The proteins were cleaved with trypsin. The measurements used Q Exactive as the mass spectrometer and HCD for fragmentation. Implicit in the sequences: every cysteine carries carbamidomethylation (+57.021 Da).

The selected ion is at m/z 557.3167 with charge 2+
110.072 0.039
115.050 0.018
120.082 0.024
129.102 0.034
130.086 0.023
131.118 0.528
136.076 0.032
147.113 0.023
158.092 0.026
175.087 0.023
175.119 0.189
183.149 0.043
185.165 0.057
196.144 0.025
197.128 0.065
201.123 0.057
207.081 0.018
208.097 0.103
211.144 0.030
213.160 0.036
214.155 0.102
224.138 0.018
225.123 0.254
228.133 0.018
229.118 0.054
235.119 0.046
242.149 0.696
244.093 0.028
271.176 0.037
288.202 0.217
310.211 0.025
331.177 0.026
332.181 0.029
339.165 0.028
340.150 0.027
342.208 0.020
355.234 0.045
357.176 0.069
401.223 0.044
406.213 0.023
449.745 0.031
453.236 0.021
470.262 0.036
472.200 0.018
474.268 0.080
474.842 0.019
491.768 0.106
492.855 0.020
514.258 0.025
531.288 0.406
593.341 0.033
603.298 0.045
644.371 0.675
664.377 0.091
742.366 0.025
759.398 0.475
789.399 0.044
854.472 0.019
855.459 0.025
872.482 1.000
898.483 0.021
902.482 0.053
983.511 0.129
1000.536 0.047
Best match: LQLDLGGELR
Est. probability: 99%
Mods: none
Precursor mass error: -0.1 ppm
Matched intensity: 74%
Cleavages seen: 8 of 9
Observed mass: 1112.619 Da
Order not shown by the fragments: G7-E8
Ions assigned:
* 115.050 = internal-GG
* 158.092 = y1-NH3
* 175.119 = y1
* 201.123 = internal-LD-CO
* 214.155 = a2
* 224.138 = b2-H2O
* 225.123 = b2-NH3
* 228.133 = internal-LGG
* 229.118 = internal-LD
* 242.149 = b2
* 244.093 = internal-GGE
* 271.176 = y2-NH3
* 288.202 = y2
* 355.234 = b3
* 357.176 = internal-QLD
* 453.236 = b4-NH3
* 470.262 = b4
* 474.268 = y4
* 491.768 = y9-H2O^2
* 514.258 = y5-NH3
* 531.288 = y5
* 644.371 = y6
* 742.366 = y7-NH3
* 759.398 = y7
* 854.472 = y8-H2O
* 855.459 = y8-NH3
* 872.482 = y8
* 983.511 = y9-NH3
* 1000.536 = y9